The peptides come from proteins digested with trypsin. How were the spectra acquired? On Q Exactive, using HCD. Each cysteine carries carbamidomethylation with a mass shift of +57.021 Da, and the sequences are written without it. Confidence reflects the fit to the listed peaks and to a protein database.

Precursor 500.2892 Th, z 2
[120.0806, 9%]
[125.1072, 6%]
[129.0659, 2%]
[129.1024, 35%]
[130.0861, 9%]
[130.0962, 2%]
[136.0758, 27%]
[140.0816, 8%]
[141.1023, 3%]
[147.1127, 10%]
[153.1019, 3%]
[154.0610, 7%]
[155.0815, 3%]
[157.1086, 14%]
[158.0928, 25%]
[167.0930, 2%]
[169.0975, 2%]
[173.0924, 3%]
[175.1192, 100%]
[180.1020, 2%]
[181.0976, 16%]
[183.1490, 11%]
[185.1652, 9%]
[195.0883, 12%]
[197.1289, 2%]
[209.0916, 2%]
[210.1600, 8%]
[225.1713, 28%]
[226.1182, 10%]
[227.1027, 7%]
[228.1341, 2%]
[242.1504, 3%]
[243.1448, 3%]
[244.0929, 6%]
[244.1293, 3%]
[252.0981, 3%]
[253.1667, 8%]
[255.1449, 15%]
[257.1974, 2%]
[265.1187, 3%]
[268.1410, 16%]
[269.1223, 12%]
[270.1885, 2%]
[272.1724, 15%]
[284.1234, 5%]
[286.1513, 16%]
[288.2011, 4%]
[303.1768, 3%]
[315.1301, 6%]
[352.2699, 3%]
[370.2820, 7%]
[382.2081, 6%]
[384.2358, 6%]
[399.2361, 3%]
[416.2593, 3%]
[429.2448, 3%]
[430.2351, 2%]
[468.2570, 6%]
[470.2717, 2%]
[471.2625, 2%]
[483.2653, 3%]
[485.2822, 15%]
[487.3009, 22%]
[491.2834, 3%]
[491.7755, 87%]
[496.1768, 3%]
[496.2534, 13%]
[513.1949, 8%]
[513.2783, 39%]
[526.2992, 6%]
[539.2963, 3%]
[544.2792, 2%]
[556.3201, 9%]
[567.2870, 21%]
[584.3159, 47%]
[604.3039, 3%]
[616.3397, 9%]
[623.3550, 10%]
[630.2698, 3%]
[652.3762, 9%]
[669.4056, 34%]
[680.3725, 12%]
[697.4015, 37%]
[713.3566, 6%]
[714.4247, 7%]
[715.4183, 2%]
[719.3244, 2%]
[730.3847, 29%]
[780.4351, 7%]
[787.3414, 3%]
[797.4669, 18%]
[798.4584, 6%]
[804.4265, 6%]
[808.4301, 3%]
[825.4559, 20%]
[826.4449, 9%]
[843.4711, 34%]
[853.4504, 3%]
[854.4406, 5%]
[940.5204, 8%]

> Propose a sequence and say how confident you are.
RLNEALQR
How sure: 99%

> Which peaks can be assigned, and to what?
157.1086 [y1-H2O], 158.0928 [y1-NH3], 175.1192 [y1], 228.1341 [internal-LN], 242.1504 [internal-LQ], 244.0929 [internal-NE], 253.1667 [b2-NH3], 270.1885 [b2], 286.1513 [y2-NH3], 303.1768 [y2], 315.1301 [internal-NEA], 384.2358 [b3], 399.2361 [y3-NH3], 416.2593 [y3], 470.2717 [y4-NH3], 485.2822 [a4], 487.3009 [y4], 491.2834 [precursor-H2O^2], 491.7755 [precursor-NH3^2], 496.2534 [b4-NH3], 513.2783 [b4], 556.3201 [a5], 567.2870 [b5-NH3], 584.3159 [b5], 616.3397 [y5], 669.4056 [a6], 680.3725 [b6-NH3], 697.4015 [b6], 713.3566 [y6-NH3], 730.3847 [y6], 797.4669 [a7], 808.4301 [b7-NH3], 825.4559 [b7], 826.4449 [y7-NH3], 843.4711 [y7]

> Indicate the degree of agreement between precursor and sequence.
Taking 500.2883 as the calculated m/z, the error equals +1.7 ppm.